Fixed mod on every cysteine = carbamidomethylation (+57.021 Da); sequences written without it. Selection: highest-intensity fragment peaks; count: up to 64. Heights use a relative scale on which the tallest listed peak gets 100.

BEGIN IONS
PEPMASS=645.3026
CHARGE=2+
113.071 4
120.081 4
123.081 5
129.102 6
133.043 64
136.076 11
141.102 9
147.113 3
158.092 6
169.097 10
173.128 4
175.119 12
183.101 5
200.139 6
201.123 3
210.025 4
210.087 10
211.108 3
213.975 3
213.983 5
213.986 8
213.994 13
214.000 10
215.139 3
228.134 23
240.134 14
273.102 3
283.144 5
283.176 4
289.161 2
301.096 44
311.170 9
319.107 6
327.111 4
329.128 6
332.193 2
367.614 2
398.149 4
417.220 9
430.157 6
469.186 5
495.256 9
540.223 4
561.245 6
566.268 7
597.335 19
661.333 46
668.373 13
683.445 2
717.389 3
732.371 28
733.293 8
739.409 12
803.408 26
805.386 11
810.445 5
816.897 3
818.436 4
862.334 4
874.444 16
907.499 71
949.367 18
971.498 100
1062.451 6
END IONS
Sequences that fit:
* ASCPAAAPLM(ox)ER - firm
Mods: oxidation on M10 | Molecular formula: C52H88N16O18S2 | Precursor mass error: +0.2 ppm | Explained intensity: 66% | Bond coverage: 7 of 11 | Species: Homo sapiens | Observed mass: 1288.591 Da
Explained peaks:
| m/z | ion |
|---|---|
| 133.043 | C(cam) immonium |
| 158.092 | y1-NH3+ |
| 175.119 | y1+ |
| 240.134 | int(PAA) |
| 301.096 | b3-H2O+ |
| 311.170 | int(PAAA) |
| 319.107 | b3+ |
| 329.128 | int(CPA) |
| 398.149 | b4-H2O+ |
| 469.186 | b5-H2O+ |
| 540.223 | b6-H2O+ |
| 566.268 | y10++ |
| 597.335 | y5-CH4SO+ |
| 661.333 | y5+ |
| 668.373 | y6-CH4SO+ |
| 732.371 | y6+ |
| 739.409 | y7-CH4SO+ |
| 803.408 | y7+ |
| 810.445 | y8-CH4SO+ |
| 874.444 | y8+ |
| 907.499 | y9-CH4SO+ |
| 971.498 | y9+ |

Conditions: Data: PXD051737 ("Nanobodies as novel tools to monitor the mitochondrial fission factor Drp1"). The analysed material came from Homo sapiens. Nanotrap immunoprecipitation from Triton lysates, short SDS-PAGE, Coomassie, in-gel tryptic digestion; Easy-nLC 1200 C18 60 min gradient, Q Exactive HF positive mode top-7 HCD DDA; MaxQuant label-free quantification. Experimental condition: strain: U2OS; material: cell lysate pull-down (bound fraction); extract: nanotrap immunoprecipitation. Protease: trypsin. The data come from Q Exactive HF. Charge deconvolution was applied to those fragments whose charge was readable.